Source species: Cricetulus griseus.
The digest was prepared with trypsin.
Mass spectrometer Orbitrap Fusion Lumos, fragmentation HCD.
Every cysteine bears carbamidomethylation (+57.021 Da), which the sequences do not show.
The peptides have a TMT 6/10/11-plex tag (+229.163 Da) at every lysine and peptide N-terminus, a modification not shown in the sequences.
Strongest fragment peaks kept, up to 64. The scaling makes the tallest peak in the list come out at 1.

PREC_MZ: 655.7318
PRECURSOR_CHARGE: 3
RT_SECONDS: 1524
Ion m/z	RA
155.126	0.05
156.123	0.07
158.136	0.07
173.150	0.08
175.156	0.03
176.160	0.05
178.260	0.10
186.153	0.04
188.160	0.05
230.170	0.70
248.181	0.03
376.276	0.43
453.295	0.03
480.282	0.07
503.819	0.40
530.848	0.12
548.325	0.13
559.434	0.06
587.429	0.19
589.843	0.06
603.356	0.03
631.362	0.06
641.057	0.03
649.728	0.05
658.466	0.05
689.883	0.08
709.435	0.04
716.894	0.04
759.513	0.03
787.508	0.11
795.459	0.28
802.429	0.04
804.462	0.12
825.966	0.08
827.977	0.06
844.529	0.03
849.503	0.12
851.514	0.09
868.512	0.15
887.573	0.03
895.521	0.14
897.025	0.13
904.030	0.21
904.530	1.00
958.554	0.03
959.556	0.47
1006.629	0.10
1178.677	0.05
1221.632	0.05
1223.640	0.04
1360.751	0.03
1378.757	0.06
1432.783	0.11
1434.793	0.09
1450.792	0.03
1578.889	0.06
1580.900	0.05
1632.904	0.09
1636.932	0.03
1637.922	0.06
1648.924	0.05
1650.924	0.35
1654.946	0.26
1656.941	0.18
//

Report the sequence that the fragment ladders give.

The neutral mass of the precursor (m/z 655.7318, 3+) is 1964.174 Da.

y series from the C-terminal end, starting value H2O + H+ (19.018):
y1 376.276: +357.258 = K(+229.16)
y3 548.325: +172.049 = tentatively D + G, order unknown
y5 1006.629: +458.304 = tentatively K(+229.16) + T, order unknown
y7 1178.677: +172.048 = tentatively D + G, order unknown
y9 1378.757: +200.080 = tentatively A + E, order unknown
From: last y ion; to: whole peptide (MH+); difference: 586.42 = K(+229.16) with the terminal +229.16

b series, read from the N-terminus, starting from a proton (1.007):
b1 587.429: +586.422 = K(+229.16) with the terminal +229.16
b2 658.466: +71.037 = A
b3 787.508: +129.042 = E
b4 844.529: +57.021 = G
b5 959.556: +115.027 = D

Sequence with mass gaps: KAEGD[gap 458.304][gap 172.049]K.

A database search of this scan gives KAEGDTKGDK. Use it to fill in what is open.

Gap 458.304 -> TK(tmt) (458.306)
Gap 172.049 -> GD (172.048)
Total: 1964.171 Da calculated, 1964.174 Da from the precursor.

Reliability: 99%
What each peak is:
  230.170 tag ion
  376.276 y1
  453.295 y4^2
  480.282 b5^2
  503.819 y5^2
  548.325 y3
  559.434 a1
  587.429 b1
  589.843 y7^2
  631.362 internal GDTK
  649.728 precursor-H2O^3
  658.466 b2
  689.883 y9^2
  709.435 b7^2
  759.513 a3
  787.508 b3
  795.459 b9^2
  844.529 b4
  887.573 y4-H2O
  959.556 b5
  1006.629 y5
  1178.677 y7
  1360.751 y9-H2O
  1378.757 y9